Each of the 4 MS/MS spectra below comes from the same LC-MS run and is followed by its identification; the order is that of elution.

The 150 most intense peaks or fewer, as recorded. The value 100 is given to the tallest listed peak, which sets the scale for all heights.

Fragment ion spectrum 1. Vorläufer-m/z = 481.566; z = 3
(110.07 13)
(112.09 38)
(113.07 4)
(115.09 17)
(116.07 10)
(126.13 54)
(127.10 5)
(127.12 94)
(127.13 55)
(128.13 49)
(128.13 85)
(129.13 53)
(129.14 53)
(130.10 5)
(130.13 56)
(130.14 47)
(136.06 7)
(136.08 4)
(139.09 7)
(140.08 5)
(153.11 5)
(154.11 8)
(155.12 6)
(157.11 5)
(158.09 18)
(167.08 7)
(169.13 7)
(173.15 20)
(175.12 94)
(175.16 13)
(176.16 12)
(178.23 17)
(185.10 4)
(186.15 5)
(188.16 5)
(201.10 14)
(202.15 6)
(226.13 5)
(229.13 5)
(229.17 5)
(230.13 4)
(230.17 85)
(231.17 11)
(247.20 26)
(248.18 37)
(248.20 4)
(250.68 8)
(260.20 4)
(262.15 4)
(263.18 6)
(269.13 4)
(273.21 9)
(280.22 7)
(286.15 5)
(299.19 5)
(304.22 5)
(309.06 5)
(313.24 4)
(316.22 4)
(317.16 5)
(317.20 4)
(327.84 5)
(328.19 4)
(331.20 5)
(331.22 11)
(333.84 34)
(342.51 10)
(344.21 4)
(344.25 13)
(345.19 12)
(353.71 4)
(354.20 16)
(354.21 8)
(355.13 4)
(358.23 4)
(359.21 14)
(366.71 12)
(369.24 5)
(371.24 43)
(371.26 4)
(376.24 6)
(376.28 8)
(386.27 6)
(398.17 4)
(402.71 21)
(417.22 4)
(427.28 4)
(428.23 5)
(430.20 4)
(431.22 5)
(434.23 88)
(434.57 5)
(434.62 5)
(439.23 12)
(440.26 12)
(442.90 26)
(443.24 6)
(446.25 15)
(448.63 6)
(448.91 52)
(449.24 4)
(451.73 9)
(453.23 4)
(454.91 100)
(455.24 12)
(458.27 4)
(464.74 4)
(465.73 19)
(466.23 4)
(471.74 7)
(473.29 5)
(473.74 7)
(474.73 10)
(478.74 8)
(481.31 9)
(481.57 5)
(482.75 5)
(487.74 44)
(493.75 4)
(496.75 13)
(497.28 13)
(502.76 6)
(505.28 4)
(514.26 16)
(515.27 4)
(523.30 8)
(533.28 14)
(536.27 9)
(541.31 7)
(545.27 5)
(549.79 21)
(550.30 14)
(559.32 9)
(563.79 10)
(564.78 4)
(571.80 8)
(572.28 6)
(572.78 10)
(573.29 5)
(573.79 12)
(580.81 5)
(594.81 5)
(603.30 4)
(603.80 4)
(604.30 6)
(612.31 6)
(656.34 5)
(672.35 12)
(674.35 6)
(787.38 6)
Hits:
1. [TMT6plex]-ESSRDTS[Phospho]PVR [confident]
Matched intensity: 51%; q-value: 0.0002; From protein: CLIP-associating protein 2 (Clasp2, Q8BRT1)
Fragment assignments: immonium R-NH3 = 112.09, reporter = 126.13, reporter = 127.12, reporter = 127.13, reporter = 128.13, reporter = 128.13, reporter = 129.13, reporter = 129.14, reporter = 130.13, reporter = 130.14, y1-H2O = 157.11, y1-NH3 = 158.09, y1 = 175.12, whole tag = 230.17, whole tag+i = 231.17, a1 = 331.22, b4^2 = 345.19, y3-NH3 = 354.21, b1 = 359.21, y3 = 371.24, b5^2 = 402.71, b2-H2O = 428.23, y4-H3PO4 = 440.26, b2 = 446.25, precursor-H3PO4^3 = 448.91, precursor-H3PO4^3+i = 449.24, b6^2 = 453.23, precursor^3 = 481.57, b7-H3PO4^2 = 487.74, y9-H3PO4^2 = 493.75, a3 = 505.28, b3-H2O = 515.27, b3 = 533.28, b8-H3PO4^2 = 536.27, y5-H3PO4 = 541.31, y6-H3PO4 = 656.34, b4-NH3 = 672.35, b5-NH3 = 787.38

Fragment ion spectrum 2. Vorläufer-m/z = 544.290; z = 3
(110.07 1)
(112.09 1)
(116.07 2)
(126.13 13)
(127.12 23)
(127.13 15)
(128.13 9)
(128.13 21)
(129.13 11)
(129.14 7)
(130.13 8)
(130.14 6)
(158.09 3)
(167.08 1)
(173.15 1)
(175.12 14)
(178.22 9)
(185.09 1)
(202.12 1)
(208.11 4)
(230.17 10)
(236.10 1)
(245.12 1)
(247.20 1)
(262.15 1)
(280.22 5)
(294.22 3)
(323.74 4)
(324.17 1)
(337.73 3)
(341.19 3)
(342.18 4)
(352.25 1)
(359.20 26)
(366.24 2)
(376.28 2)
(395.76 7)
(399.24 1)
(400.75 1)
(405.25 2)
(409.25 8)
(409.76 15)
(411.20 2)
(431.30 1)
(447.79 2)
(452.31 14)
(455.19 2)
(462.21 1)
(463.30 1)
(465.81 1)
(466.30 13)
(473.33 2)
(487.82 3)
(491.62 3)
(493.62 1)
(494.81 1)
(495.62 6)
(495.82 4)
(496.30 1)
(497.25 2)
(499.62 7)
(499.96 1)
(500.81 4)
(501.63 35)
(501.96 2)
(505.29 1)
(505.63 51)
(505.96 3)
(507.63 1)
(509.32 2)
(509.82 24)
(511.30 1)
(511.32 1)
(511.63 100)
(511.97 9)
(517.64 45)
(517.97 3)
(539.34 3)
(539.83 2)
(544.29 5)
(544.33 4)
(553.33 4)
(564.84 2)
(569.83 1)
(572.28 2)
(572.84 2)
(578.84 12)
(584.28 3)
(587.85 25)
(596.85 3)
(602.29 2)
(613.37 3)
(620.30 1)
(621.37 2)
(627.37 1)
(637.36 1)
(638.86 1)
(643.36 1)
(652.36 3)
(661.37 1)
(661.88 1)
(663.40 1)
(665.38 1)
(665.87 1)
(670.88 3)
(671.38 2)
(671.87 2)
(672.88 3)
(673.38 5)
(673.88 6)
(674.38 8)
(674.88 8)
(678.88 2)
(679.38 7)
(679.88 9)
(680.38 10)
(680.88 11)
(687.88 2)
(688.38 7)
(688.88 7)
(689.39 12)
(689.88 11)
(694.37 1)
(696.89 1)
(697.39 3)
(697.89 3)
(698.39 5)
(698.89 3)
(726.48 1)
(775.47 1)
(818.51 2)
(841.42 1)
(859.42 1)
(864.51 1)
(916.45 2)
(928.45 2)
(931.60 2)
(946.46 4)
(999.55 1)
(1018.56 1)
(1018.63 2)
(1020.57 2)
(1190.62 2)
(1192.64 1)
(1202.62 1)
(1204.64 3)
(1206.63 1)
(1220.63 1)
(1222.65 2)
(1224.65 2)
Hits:
1. [TMT6plex]-K[TMT6plex]SGSISSS[Phospho]PSR [probable]
Matched intensity: 46%; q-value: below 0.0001; From protein: Delta(14)-sterol reductase LBR (Lbr, Q3U9G9)
Fragment assignments: immonium R-NH3 = 112.09, reporter = 126.13, reporter = 127.12, reporter = 127.13, reporter = 128.13, reporter = 128.13, reporter = 129.13, reporter = 129.14, reporter = 130.13, reporter = 130.14, y1-NH3 = 158.09, y1 = 175.12, whole tag = 230.17, y2-NH3 = 245.12, y2 = 262.15, b1^2 = 294.22, b2^2 = 337.73, y3-H2O = 341.19, y3-NH3 = 342.18, y3 = 359.20, b3^2 = 366.24, b4-H2O^2 = 400.75, b4^2 = 409.76, b5^2 = 466.30, b6-H2O^2 = 500.81, b6^2 = 509.82, precursor-H3PO4^3 = 511.63, precursor-H3PO4^3+i = 511.97, precursor^3 = 544.29, b7^2 = 553.33, b8-H3PO4^2 = 587.85, y6-H3PO4 = 602.29, b4 = 818.51, y9-H3PO4 = 859.42, b5 = 931.60, y10-H3PO4 = 946.46, b6 = 1018.63

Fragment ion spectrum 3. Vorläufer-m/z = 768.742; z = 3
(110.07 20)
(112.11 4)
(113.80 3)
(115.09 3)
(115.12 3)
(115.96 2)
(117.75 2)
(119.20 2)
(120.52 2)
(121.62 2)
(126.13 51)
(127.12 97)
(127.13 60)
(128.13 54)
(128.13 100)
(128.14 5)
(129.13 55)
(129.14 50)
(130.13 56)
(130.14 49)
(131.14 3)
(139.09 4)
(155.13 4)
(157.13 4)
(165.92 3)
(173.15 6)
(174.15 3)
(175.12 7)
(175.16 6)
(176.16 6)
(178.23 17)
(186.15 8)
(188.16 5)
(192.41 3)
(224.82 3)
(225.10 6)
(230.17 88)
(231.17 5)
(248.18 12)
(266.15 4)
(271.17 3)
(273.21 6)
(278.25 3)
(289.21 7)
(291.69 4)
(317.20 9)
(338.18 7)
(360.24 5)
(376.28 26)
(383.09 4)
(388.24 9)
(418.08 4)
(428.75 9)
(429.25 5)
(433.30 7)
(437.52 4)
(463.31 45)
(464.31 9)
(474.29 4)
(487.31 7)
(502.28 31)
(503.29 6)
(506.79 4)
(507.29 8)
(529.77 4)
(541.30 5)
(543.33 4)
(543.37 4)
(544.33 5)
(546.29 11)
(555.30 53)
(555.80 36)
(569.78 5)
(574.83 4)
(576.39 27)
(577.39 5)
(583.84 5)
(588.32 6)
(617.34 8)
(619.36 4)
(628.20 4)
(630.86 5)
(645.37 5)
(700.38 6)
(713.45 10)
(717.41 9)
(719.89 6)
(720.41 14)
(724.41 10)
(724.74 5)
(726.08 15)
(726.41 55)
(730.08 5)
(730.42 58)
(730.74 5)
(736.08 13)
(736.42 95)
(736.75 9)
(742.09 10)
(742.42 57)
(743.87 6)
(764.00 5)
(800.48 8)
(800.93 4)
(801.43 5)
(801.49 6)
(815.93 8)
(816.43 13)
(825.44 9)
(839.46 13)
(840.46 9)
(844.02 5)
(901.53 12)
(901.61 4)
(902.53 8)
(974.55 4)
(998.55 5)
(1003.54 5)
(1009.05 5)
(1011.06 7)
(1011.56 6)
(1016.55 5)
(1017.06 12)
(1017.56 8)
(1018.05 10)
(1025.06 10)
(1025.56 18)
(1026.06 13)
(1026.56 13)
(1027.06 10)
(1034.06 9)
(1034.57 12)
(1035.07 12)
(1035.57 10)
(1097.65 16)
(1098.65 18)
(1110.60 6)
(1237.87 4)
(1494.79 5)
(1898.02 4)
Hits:
1. [TMT6plex]-SANPTRPSS[Phospho]PVTSHISK[TMT6plex] [confident]
Matched intensity: 58%; From protein: Ubiquitin carboxyl-terminal hydrolase BAP1 (Bap1, Q99PU7)
Fragment assignments: immonium H = 110.07, reporter = 126.13, reporter = 127.12, reporter = 127.13, reporter = 128.13, reporter = 128.13, reporter = 128.14, reporter = 129.13, reporter = 129.14, reporter = 130.13, reporter = 130.14, reporter = 131.14, whole tag = 230.17, whole tag+i = 231.17, a1 = 289.21, b1 = 317.20, internal-SHI = 338.18, a2 = 360.24, y1 = 376.28, b2 = 388.24, b6^2 = 428.75, b6^2+i = 429.25, y2 = 463.31, y2+i = 464.31, a3 = 474.29, b3 = 502.28, b3+i = 503.29, b9-H3PO4^2 = 555.30, b9-H3PO4^2+i = 555.80, y3 = 576.39, y3+i = 577.39, y9-H3PO4^2 = 583.84, b5 = 700.38, y4 = 713.45, precursor-H3PO4^3 = 736.08, b12-H2O^2 = 743.87, y5 = 800.48, y5+i = 801.49, b14-H3PO4^2 = 815.93, b14-H3PO4^2+i = 816.43, b6-NH3 = 839.46, b6-NH3+i = 840.46, y6 = 901.53, y6+i = 902.53, y8 = 1097.65, y8+i = 1098.65

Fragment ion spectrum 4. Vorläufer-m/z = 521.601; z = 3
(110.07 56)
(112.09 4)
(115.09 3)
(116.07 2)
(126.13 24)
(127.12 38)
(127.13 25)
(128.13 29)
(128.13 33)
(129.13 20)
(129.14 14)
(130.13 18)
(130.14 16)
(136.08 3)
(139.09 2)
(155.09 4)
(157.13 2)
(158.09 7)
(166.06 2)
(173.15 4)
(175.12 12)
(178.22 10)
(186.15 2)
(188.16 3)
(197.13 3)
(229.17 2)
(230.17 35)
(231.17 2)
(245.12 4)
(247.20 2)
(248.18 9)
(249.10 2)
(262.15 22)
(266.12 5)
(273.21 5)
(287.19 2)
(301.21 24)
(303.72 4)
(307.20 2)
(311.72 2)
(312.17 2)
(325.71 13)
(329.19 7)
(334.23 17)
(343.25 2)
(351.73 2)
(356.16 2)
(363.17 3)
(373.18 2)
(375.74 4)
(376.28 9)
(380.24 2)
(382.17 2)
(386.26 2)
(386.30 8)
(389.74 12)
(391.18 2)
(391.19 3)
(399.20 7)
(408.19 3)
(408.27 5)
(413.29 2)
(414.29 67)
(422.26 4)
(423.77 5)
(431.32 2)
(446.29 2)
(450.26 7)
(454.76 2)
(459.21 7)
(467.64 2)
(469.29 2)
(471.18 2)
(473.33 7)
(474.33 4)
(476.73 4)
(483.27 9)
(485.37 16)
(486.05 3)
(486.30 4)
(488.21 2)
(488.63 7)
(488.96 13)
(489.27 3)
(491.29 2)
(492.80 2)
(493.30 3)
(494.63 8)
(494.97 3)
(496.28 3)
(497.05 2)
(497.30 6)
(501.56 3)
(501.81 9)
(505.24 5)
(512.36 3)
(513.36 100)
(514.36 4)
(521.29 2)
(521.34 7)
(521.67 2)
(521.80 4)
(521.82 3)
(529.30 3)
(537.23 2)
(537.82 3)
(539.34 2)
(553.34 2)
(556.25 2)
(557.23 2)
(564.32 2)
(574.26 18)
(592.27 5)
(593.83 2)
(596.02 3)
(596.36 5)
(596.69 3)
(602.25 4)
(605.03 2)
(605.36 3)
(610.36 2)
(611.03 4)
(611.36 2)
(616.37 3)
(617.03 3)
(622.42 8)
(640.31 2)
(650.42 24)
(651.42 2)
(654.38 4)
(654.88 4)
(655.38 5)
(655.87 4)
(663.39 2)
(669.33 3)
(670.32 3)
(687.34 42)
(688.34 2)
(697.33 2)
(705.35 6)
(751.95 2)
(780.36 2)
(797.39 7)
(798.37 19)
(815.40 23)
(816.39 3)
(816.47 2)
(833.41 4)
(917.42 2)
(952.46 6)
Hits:
1. [TMT6plex]-ALVHQLS[Phospho]NESR [confident]
Matched intensity: 65%; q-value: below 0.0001
Fragment assignments: immonium H = 110.07, immonium R-NH3 = 112.09, reporter = 126.13, reporter = 127.12, reporter = 127.13, reporter = 128.13, reporter = 128.13, reporter = 129.13, reporter = 129.14, reporter = 130.13, reporter = 130.14, y1-NH3 = 158.09, y1 = 175.12, whole tag = 230.17, whole tag+i = 231.17, y2-NH3 = 245.12, y2 = 262.15, internal-HQ = 266.12, a1 = 273.21, b1 = 301.21, b4^2 = 325.71, y3-H2O = 373.18, a2 = 386.30, b5^2 = 389.74, y3 = 391.19, b2 = 414.29, b6^2 = 446.29, y8-H3PO4^2 = 476.73, a3 = 485.37, y4-NH3 = 488.21, y4 = 505.24, b3 = 513.36, b3+i = 514.36, b8-H3PO4^2 = 537.82, y5-H3PO4 = 574.26, a4 = 622.42, b4 = 650.42, b4+i = 651.42, y6-H3PO4 = 687.34, y6-H3PO4+i = 688.34, y7-H3PO4 = 815.40, y8-H3PO4 = 952.46

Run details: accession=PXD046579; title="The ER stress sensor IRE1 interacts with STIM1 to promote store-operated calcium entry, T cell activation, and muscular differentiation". Organism(s): Mus musculus. Phosphoproteomic comparison of IRE1 knockout mouse embryonic fibroblasts with knockout cells re-expressing HA-tagged IRE1, grown in 25 mM glucose medium. Biological replicates of both genotypes were TMT-labelled, pooled and analysed in a single multiplexed run after phosphopeptide enrichment. Lysis, trypsin digestion, TMT labelling, pooling, Fe-NTA phosphopeptide enrichment; nanoLC C18 180 min gradient on Orbitrap Fusion Lumos, DDA with HCD MS2 in Orbitrap. Recorded for this sample: strain: mouse embryonic fibroblasts; material: cells; medium: 25 mM glucose medium; extract: Fe-NTA phosphopeptide enrichment; mixed genotypes: IRE1 knockout and IRE1 knockout with IRE1-HA re-expression. Peptides were produced with trypsin as the protease. These are HCD spectra acquired on Orbitrap Fusion Lumos.